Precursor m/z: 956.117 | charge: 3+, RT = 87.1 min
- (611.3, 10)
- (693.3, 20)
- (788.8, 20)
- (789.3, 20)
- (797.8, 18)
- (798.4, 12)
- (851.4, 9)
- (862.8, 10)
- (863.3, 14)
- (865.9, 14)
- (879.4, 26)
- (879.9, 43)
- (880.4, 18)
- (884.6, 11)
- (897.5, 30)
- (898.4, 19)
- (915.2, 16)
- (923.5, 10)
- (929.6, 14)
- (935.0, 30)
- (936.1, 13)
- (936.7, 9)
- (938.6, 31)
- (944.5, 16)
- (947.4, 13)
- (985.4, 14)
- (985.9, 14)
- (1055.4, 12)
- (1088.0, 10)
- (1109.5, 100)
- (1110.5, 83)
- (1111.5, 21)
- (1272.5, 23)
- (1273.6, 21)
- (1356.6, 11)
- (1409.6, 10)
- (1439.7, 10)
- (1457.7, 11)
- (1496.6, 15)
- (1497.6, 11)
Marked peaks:
1109.5,y(9)
879.9,b(13)++
897.5,y(7) or b(5)
1272.5,y(10)
1273.6,y(10) iso1
788.8,b(12)-H2O++
693.3,b(3)
797.8,b(12)++
1496.6,y(12)
985.4,y(17)++ or b(15)++
1055.4,b(7)
1497.6,y(12) iso1
1457.7,b(11)
1088.0,y(19)++
1409.6,y(11)
1439.7,b(11)-H2O
Rank 1: (tmtpro)-LC(cam)DFGSATTISHYPDYSWSAQR
Probability correct: 90%
Calculated monoisotopic mass: 2865.3353 Da
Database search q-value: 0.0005
Source protein: Cyclin-G-associated kinase (GAK, O14976)
Residues: 189-210
Neutral mass: 2865.329 Da
Stretches of unproven order: L1-D3, F4-A7, T8-I10, P14-R22

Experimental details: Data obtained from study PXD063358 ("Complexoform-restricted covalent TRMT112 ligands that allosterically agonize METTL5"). The sample was prepared from Homo sapiens. Protease for the digest: trypsin. The peptide ions were fragmented by CID. MS2 resolution: low (0.5 m/z tolerance).